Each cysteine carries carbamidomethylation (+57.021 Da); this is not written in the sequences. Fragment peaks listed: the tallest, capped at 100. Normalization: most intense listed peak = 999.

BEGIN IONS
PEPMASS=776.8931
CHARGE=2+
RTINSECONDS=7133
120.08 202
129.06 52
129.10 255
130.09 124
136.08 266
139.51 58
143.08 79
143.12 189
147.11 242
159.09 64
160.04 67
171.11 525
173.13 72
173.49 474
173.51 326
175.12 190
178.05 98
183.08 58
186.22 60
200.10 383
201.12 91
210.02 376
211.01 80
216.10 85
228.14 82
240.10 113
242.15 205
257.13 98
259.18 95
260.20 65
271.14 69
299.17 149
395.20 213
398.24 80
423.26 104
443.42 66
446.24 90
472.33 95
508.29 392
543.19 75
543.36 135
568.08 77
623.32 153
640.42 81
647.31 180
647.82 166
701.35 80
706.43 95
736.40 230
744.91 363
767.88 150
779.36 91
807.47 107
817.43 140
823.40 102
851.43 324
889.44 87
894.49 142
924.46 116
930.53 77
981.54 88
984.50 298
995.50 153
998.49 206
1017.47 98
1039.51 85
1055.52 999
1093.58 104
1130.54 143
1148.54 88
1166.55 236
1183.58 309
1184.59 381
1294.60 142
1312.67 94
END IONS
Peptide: VAAQQGFDLDLGYR
Probability: 0.99
Also possible: nothing close
Elemental formula: C69H105N19O22; Monoisotopic mass: 1551.7682 Da; Mass error: +2.2 ppm; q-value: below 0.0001; From protein: Zinc finger MIZ domain-containing protein 1 (Zmiz1, Q6P1E1); Residues: 63-76; Species: Mus musculus; Measured neutral mass: 1551.772 Da; Stretches of unproven order: V1-A2, G12-Y13
What each peak is: {"y_1": 175.12, "y_3": 395.20, "y_4": 508.29, "y_5": 623.32, "y_6": 736.40, "y_7": 851.43, "y_8": 998.49, "y_9": 1055.52, "y_10": 1183.58, "b_2": 171.11, "b_3": 242.15, "y_10-NH3": 1166.55, "y_11-NH3": 1294.60, "y_11-H2O++": 647.31, "a_2": 143.12, "precursor-H2O++": 767.88, "int AA": 143.08, "int AQ": 200.10, "int QQ": 257.13, "int AAQ": 271.14, "imm F": 120.08, "imm Y": 136.08, "y_10 13C": 1184.59}
Probably co-isolated: AVGAVTSQSTDMAESSTYAAIIR (3+), giving b_3 228.14, b_4 299.17, y_4 472.33, y_5 543.36, y_6 706.43, y_7 807.47, y_9 981.54

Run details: The sample originates from Mus musculus. Protease for the digest: trypsin. The spectra come from Orbitrap Fusion Lumos, and fragmentation was by HCD.